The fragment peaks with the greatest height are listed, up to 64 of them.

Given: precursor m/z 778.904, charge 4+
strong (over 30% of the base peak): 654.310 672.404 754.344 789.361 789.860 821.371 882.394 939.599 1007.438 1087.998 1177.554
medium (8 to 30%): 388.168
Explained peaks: y14++ (789.361), y14++ iso1 (789.860), y6 (821.371), y15++ (882.394), b9 (939.599), y8 (1007.438), y10 (1177.554)
Plausible peptides:
- VKSILGLDLPIAEWAAEEGIADEEMKER, probability 0.60
- anything else, probability 0.40
Precursor neutral mass: 3111.587 Da

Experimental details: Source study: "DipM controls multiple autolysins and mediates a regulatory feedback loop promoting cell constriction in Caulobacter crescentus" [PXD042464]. The material is from Caulobacter vibrioides. Recorded for this sample: strain: NA1000 derivative; material: cells; extract: anti-FLAG co-immunoprecipitation after formaldehyde crosslinking. Digestion enzyme: trypsin. Recorded with HCD fragmentation (instrument: Q Exactive Plus).